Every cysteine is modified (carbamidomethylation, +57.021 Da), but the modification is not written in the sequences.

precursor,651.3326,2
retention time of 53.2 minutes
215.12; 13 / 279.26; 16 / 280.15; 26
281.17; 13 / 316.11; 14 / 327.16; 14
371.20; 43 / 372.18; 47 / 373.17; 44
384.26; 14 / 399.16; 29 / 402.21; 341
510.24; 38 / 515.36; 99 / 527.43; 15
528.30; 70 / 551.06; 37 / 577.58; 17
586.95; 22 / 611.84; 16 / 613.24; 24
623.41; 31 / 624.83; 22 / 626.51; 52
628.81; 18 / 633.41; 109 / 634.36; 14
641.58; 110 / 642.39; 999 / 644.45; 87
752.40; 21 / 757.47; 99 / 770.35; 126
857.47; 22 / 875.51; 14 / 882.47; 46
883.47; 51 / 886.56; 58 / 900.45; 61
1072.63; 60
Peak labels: 402.21 -> y4, 515.36 -> y5, 644.45 -> y6, 757.47 -> y7, 886.56 -> y8, 1072.63 -> y10, 900.45 -> b8, 626.51 -> y6-H2O, 399.16 -> b4-NH3, 528.30 -> b5-NH3, 770.35 -> b7-NH3, 882.47 -> b8-H2O, 883.47 -> b8-NH3, 642.39 -> prec-H2O^2
Putative peptide: QTGEEIEIPASK
Estimated confidence: 99%
Modified residues: none
Molecular formula: C55H92N14O22
Calculated mass: 1300.6511 Da
Cleavages seen: 6 of 11
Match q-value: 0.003
From protein: DNA-binding protein HU 1 (hbs, P08821)
Location: 64-75
Precursor neutral mass: 1300.651 Da
Peptide ends: one end was not made by the enzyme
Residues whose order the peaks leave open: Q1-T2, G3-E4, P9-K12

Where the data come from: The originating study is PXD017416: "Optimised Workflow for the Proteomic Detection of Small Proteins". organism=Bacillus subtilis subsp. subtilis str. 168. The proteins had been digested by trypsin. Method used for fragmentation: CID. Fragment tolerance: 0.5 m/z.